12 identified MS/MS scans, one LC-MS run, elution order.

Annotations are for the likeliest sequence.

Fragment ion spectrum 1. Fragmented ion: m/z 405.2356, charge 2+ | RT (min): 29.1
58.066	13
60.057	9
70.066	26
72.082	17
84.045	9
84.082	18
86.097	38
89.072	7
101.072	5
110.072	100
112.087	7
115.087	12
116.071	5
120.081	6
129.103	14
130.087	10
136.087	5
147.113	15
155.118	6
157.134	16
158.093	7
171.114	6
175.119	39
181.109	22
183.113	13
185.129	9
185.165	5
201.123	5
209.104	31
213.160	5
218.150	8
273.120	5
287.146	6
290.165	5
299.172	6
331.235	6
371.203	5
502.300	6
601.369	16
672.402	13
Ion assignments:
| m/z | ion |
|---|---|
| 175.119 | y(1)+ |
| 502.300 | y(4)+ |
| 601.369 | y(5)+ |
| 672.402 | y(6)+ |
| 209.104 | b(2)+ |
| 158.093 | y(1)-NH3+ |
| 273.120 | y(2)-NH3+ |
| 371.203 | y(3)-H2O+ |
| 290.165 | b(3)-H2O+ |
| 181.109 | a(2)+ |
| 171.114 | internal AV |
| 185.165 | internal VI-CO |
| 213.160 | internal VI |
| 72.082 | immonium V |
| 86.097 | immonium L/I |
| 110.072 | immonium H |
| 112.087 | immonium R-NH3 |
Assignment: HAVIVDR
Match confidence: 0.98
Calculated mass: 808.4555 Da
Error: +1.4 ppm
Explained intensity: 59%
Bond coverage: 4 of 6
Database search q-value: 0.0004
Observed mass: 808.457 Da

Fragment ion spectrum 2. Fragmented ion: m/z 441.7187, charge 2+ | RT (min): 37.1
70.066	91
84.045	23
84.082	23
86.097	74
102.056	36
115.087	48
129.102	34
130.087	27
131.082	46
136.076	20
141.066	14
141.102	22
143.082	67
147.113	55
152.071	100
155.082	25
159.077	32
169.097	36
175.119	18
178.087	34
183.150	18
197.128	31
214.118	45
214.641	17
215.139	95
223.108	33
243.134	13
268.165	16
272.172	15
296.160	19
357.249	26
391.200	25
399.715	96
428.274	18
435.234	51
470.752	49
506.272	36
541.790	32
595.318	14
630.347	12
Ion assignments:
| m/z | ion |
|---|---|
| 175.119 | y(1)+ |
| 595.318 | y(5)+ |
| 159.077 | b(2)+ |
| 141.066 | b(2)-H2O+ |
| 131.082 | a(2)+ |
| 84.045 | immonium E-H2O |
| 86.097 | immonium L/I |
| 102.056 | immonium E |
| 136.076 | immonium Y |
Assignment: SAEYLSGR
Match confidence: 0.90
Calculated mass: 881.4243 Da
Error: -1.6 ppm
Explained intensity: 19%
Bond coverage: 3 of 7
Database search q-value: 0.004
Observed mass: 881.423 Da

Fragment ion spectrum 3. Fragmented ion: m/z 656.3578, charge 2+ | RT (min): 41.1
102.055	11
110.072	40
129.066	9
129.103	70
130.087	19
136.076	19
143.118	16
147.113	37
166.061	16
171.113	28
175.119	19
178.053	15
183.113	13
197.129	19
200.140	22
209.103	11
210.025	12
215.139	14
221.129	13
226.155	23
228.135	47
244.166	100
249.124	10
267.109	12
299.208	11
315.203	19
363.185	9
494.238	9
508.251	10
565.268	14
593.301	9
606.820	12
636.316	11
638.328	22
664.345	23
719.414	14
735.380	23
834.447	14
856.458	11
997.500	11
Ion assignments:
| m/z | ion |
|---|---|
| 147.113 | y(1)+ |
| 244.166 | y(2)+ |
| 315.203 | y(3)+ |
| 719.414 | y(7)+ |
| 856.458 | y(8)+ |
| 606.820 | y(12)++ |
| 171.113 | b(2)+ |
| 228.135 | b(3)+ |
| 593.301 | b(6)+ |
| 664.345 | b(7)+ |
| 735.380 | b(8)+ |
| 834.447 | b(9)+ |
| 997.500 | b(10)+ |
| 129.103 | y(1)-H2O+ |
| 130.087 | y(1)-NH3+ |
| 226.155 | y(2)-H2O+ |
| 143.118 | a(2)+ |
| 200.140 | a(3)+ |
| 129.066 | internal AG |
| 209.103 | internal HA |
| 267.109 | internal EH |
| 102.055 | immonium E |
| 110.072 | immonium H |
| 136.076 | immonium Y |
Assignment: VAGVEHAAVYAPK
Match confidence: 0.99
Calculated mass: 1310.6983 Da
Error: +2.1 ppm
Explained intensity: 73%
Bond coverage: 11 of 12
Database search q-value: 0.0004
Observed mass: 1310.701 Da

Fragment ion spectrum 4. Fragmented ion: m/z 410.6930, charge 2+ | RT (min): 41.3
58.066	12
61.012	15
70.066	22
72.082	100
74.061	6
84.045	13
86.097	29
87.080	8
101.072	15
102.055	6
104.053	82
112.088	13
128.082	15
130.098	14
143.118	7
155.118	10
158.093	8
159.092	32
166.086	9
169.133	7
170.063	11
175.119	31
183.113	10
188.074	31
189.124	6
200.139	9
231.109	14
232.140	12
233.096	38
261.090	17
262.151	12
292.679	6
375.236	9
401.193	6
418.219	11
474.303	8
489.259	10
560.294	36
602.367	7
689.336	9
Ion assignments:
| m/z | ion |
|---|---|
| 175.119 | y(1)+ |
| 232.140 | y(2)+ |
| 418.219 | y(3)+ |
| 489.259 | y(4)+ |
| 560.294 | y(5)+ |
| 689.336 | y(6)+ |
| 261.090 | b(2)+ |
| 158.093 | y(1)-NH3+ |
| 401.193 | y(3)-NH3+ |
| 233.096 | a(2)+ |
| 84.045 | immonium E-H2O |
| 102.055 | immonium E |
| 104.053 | immonium M |
| 112.088 | immonium R-NH3 |
| 159.092 | immonium W |
Assignment: MEAAWGR
Match confidence: 0.99
Calculated mass: 819.3698 Da
Error: +2.1 ppm
Explained intensity: 45%
Bond coverage: 6 of 6
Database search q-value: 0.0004
Observed mass: 819.371 Da

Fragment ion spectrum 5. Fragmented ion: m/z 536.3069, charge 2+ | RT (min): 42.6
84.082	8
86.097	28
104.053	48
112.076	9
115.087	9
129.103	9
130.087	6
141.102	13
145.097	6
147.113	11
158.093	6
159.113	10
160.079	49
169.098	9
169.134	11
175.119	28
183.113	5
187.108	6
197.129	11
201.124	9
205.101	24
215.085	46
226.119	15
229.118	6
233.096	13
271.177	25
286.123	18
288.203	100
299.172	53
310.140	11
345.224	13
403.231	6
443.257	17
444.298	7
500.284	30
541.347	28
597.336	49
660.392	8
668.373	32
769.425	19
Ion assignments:
| m/z | ion |
|---|---|
| 147.113 | y(1)+ |
| 660.392 | y(6)+ |
| 443.257 | y(8)++ |
| 187.108 | b(2)+ |
| 129.103 | y(1)-H2O+ |
| 130.087 | y(1)-NH3+ |
| 169.098 | b(2)-H2O+ |
| 159.113 | a(2)+ |
| 84.082 | immonium K-NH3 |
| 86.097 | immonium L/I |
Assignment: VSPQLTEAVK
Match confidence: 0.90
Calculated mass: 1070.5972 Da
Error: +1.9 ppm
Explained intensity: 14%
Bond coverage: 3 of 9
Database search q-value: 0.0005
Observed mass: 1070.599 Da

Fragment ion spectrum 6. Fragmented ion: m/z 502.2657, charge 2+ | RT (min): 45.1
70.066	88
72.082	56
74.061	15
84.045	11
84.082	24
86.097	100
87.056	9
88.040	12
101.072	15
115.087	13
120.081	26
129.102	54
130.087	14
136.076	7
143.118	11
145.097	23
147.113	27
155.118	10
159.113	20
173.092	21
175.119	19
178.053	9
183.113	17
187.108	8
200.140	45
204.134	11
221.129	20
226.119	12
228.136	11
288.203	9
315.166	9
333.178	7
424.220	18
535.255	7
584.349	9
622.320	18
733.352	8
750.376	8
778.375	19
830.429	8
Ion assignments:
| m/z | ion |
|---|---|
| 147.113 | y(1)+ |
| 622.320 | y(5)+ |
| 750.376 | y(6)+ |
| 424.220 | y(7)++ |
| 130.087 | y(1)-NH3+ |
| 733.352 | y(6)-NH3+ |
| 129.102 | a(2)+ |
| 70.066 | immonium P |
| 72.082 | immonium V |
| 84.045 | immonium Q-NH3 |
| 84.082 | immonium K-NH3 |
| 87.056 | immonium N |
| 88.040 | immonium D |
| 101.072 | immonium Q |
| 120.081 | immonium F |
Assignment: GVPQFDNVK
Match confidence: 0.99
Calculated mass: 1002.5134 Da
Error: +3.4 ppm
Explained intensity: 47%
Bond coverage: 4 of 8
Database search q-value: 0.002
Observed mass: 1002.517 Da

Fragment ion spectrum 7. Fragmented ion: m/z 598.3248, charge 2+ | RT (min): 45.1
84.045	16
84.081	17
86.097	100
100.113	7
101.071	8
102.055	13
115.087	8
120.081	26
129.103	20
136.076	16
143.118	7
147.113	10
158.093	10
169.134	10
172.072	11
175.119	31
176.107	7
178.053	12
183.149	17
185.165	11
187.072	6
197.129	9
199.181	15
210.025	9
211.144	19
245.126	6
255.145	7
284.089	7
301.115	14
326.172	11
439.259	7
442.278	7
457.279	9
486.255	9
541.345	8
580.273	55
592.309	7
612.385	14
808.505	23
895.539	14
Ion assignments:
| m/z | ion |
|---|---|
| 175.119 | y(1)+ |
| 442.278 | y(4)+ |
| 541.345 | y(5)+ |
| 612.385 | y(6)+ |
| 808.505 | y(8)+ |
| 895.539 | y(9)+ |
| 172.072 | b(2)+ |
| 301.115 | b(3)+ |
| 158.093 | y(1)-NH3+ |
| 255.145 | y(2)-NH3+ |
| 284.089 | b(3)-NH3+ |
| 84.045 | immonium E-H2O |
| 102.055 | immonium E |
Assignment: NGESPVAVVAPR
Match confidence: 0.99
Calculated mass: 1194.6357 Da
Error: -0.5 ppm
Explained intensity: 29%
Bond coverage: 7 of 11
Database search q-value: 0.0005
Observed mass: 1194.635 Da

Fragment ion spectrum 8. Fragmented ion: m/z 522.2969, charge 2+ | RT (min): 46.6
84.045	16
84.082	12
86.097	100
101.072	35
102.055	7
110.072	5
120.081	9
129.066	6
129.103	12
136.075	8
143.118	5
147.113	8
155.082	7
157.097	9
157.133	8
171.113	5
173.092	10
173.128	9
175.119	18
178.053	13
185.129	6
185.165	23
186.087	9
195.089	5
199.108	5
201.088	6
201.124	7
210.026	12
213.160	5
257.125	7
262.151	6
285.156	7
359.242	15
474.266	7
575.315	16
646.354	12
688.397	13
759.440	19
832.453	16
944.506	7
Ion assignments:
| m/z | ion |
|---|---|
| 175.119 | y(1)+ |
| 359.242 | y(3)+ |
| 474.266 | y(4)+ |
| 575.315 | y(5)+ |
| 688.397 | y(6)+ |
| 759.440 | y(7)+ |
| 944.506 | y(9)+ |
| 157.097 | b(2)+ |
| 285.156 | b(3)+ |
| 129.103 | a(2)+ |
| 157.133 | internal AL-CO |
| 185.129 | internal AL |
| 186.087 | internal GQ |
| 257.125 | internal GQA |
| 84.045 | immonium Q-NH3 |
| 86.097 | immonium L/I |
| 101.072 | immonium Q |
Assignment: VGQALTDAIR
Match confidence: 0.99
Calculated mass: 1042.5771 Da
Error: +2.0 ppm
Explained intensity: 60%
Bond coverage: 8 of 9
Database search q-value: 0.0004
Observed mass: 1042.579 Da

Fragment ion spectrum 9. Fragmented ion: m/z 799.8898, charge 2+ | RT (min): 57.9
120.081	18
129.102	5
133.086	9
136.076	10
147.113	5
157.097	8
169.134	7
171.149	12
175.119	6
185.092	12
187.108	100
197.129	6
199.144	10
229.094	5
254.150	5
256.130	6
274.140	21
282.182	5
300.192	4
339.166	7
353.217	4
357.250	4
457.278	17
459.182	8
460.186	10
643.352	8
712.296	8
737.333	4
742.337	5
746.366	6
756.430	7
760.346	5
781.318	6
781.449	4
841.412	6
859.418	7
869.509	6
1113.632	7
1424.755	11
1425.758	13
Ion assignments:
| m/z | ion |
|---|---|
| 187.108 | y(2)+ |
| 274.140 | y(3)+ |
| 199.144 | b(2)+ |
| 300.192 | b(3)+ |
| 859.418 | b(9)+ |
| 256.130 | y(3)-H2O+ |
| 282.182 | b(3)-H2O+ |
| 353.217 | b(4)-H2O+ |
| 841.412 | b(9)-H2O+ |
| 171.149 | a(2)+ |
| 157.097 | internal SP-CO |
| 185.092 | internal SP |
| 120.081 | immonium F |
| 136.076 | immonium Y |
Assignment: VVTATSDGQVYGFSPA
Match confidence: 0.90
Calculated mass: 1597.7624 Da
Error: +1.7 ppm
Explained intensity: 55%
Bond coverage: 5 of 15
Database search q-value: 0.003
Observed mass: 1597.765 Da

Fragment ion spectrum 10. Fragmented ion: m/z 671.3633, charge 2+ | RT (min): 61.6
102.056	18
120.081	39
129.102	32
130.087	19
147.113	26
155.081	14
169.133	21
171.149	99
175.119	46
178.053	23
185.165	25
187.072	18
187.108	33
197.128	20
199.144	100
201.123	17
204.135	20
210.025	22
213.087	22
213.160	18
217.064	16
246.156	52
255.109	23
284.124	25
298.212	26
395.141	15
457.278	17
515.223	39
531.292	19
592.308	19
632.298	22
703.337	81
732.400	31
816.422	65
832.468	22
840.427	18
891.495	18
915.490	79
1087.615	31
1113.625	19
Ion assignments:
| m/z | ion |
|---|---|
| 175.119 | y(1)+ |
| 246.156 | y(2)+ |
| 531.292 | y(5)+ |
| 102.056 | immonium E |
Assignment: QLVGGNLEGIDAR
Match confidence: 0.90
Calculated mass: 1340.7048 Da
Error: +5.4 ppm
Explained intensity: 11%
Bond coverage: 3 of 12
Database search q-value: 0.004
Observed mass: 1340.712 Da

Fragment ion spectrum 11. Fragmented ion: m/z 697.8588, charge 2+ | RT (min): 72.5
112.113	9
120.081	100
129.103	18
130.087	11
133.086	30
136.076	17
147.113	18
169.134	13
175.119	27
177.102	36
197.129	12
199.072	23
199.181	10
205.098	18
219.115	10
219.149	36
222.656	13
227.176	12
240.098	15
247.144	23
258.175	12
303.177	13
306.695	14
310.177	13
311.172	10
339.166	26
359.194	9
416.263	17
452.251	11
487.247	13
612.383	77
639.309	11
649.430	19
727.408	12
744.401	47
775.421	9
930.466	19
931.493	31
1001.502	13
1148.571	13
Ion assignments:
| m/z | ion |
|---|---|
| 175.119 | y(1)+ |
| 744.401 | y(7)+ |
| 930.466 | y(9)+ |
| 1001.502 | y(10)+ |
| 1148.571 | y(11)+ |
| 247.144 | b(2)+ |
| 219.149 | a(2)+ |
| 359.194 | internal TTVG |
| 120.081 | immonium F |
Assignment: FVFAGEPTTVGNR
Match confidence: 0.90
Calculated mass: 1393.6990 Da
Error: +2.9 ppm
Explained intensity: 34%
Bond coverage: 5 of 12
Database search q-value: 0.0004
Observed mass: 1393.703 Da

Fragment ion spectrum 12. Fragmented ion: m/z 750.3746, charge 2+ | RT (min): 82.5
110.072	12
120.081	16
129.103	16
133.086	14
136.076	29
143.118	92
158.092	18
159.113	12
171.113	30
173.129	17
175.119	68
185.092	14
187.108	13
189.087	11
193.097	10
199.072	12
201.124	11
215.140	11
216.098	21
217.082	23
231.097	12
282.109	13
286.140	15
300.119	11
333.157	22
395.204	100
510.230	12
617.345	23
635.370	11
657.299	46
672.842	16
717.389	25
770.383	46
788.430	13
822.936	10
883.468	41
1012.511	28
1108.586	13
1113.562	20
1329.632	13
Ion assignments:
| m/z | ion |
|---|---|
| 175.119 | y(1)+ |
| 395.204 | y(3)+ |
| 510.230 | y(4)+ |
| 657.299 | y(5)+ |
| 770.383 | y(6)+ |
| 883.468 | y(7)+ |
| 1012.511 | y(8)+ |
| 1113.562 | y(9)+ |
| 1329.632 | y(11)+ |
| 171.113 | b(2)+ |
| 286.140 | b(3)+ |
| 158.092 | y(1)-NH3+ |
| 143.118 | a(2)+ |
| 189.087 | internal DT-CO |
| 199.072 | internal DT-H2O |
| 217.082 | internal DT |
| 231.097 | internal TE |
| 120.081 | immonium F |
| 136.076 | immonium Y |
Assignment: GIDTTELIFDGYR
Match confidence: 0.99
Calculated mass: 1498.7304 Da
Error: +2.8 ppm
Explained intensity: 67%
Bond coverage: 10 of 12
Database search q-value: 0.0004
Observed mass: 1498.735 Da

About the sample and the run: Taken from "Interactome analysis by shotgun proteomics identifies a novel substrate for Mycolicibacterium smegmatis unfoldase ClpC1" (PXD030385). The biological material was derived from Mycolicibacterium smegmatis MC2 155. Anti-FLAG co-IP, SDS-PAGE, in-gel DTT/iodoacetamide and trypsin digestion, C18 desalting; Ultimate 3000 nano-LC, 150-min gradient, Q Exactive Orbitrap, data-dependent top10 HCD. Proteins were proteolysed with trypsin. Instrument of acquisition: Q Exactive.